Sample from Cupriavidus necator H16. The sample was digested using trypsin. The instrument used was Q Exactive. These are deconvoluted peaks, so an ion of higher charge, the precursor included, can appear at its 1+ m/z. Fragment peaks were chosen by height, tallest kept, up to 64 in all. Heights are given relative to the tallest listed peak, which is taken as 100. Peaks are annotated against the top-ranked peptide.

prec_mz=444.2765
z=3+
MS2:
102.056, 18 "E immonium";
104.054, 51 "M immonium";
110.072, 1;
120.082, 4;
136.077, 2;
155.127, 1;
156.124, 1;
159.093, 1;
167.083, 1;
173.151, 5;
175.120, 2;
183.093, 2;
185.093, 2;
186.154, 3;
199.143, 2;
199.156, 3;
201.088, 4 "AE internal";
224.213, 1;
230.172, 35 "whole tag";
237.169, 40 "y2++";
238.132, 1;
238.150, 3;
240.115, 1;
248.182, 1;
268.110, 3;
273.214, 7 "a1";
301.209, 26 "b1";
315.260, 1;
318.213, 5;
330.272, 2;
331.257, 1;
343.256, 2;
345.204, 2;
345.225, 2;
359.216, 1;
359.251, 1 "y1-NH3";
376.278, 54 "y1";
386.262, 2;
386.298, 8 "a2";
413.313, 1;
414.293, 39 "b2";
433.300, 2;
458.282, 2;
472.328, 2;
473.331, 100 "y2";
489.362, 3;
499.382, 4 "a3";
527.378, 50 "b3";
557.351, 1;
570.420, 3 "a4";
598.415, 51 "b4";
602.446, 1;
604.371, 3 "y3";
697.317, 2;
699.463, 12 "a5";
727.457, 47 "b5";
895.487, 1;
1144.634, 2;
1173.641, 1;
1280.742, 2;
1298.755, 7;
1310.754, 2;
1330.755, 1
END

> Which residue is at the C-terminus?
Lysine (K)

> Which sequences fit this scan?
* [TMT6plex]-AILAEMPK[TMT6plex] | firm

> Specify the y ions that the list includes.
y1, y2 and y3.

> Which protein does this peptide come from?
ABC-type transporter, periplasmic component: HAAT family (livK2, Q0K7B6), residues 352 to 359.

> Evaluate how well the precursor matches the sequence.
A theoretical m/z of 444.2771 puts the error at -1.4 ppm.

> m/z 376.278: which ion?
Ion: y1. m/z: 376.278. Corresponds to the last residue (K), charge 1+.